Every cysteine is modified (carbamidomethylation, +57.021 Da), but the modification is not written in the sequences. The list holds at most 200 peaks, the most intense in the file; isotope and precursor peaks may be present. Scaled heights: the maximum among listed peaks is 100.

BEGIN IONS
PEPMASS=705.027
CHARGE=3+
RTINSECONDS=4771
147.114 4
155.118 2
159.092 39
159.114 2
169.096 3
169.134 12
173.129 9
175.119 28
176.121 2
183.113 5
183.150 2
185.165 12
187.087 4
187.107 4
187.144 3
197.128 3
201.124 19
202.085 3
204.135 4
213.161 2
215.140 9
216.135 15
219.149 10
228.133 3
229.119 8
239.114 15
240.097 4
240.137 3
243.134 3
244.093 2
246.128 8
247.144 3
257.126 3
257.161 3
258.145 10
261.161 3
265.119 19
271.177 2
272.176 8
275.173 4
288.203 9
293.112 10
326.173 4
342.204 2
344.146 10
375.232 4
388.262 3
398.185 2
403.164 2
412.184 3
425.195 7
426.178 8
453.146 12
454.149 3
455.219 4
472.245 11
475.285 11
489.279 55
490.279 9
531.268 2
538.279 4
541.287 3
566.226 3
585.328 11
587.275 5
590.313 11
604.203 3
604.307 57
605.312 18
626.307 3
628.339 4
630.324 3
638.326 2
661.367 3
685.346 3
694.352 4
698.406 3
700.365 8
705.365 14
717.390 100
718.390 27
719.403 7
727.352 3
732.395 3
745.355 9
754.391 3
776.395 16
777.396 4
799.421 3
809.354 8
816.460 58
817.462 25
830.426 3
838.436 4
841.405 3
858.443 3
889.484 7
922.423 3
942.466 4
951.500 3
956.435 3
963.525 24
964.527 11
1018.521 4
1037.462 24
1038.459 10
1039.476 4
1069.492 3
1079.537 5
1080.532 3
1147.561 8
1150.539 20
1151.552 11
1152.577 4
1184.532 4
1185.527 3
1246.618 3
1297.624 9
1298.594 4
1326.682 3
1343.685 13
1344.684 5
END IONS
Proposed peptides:
1) YECLKDLDLFVLDNSIR | 99%
Mods: only the fixed ones | Elemental formula: C94H149N23O30S | Explained intensity: 61% | Bonds covered: 14 of 16 | Precursor neutral mass: 2112.059 Da
Peak annotations:
173.129 int SI-CO
175.119 y1
176.121 y1+i
183.113 int SI-H2O
185.165 int VL-CO
201.124 int SI
213.161 int VL
219.149 int FV-CO
229.119 int DL
247.144 int FV
261.161 int LF
265.119 a2
271.177 y2-NH3
288.203 y2
293.112 b2
342.204 int LDL
344.146 int DLD
375.232 y3
403.164 int ECL
453.146 b3
454.149 b3+i
472.245 y4-NH3
489.279 y4
490.279 y4+i
566.226 b4
587.275 y5-NH3
604.307 y5
605.312 y5+i
700.365 y6-NH3
717.390 y6
718.390 y6+i
799.421 y7-NH3
809.354 b6
816.460 y7
817.462 y7+i
922.423 b7
963.525 y8
964.527 y8+i
1037.462 b8
1038.459 b8+i
1150.539 b9
1151.552 b9+i
1297.624 b10

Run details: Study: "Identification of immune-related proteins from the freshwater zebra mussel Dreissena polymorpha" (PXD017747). Sample: Dreissena polymorpha. Protein cleavage by trypsin. Data were collected on Q Exactive HF.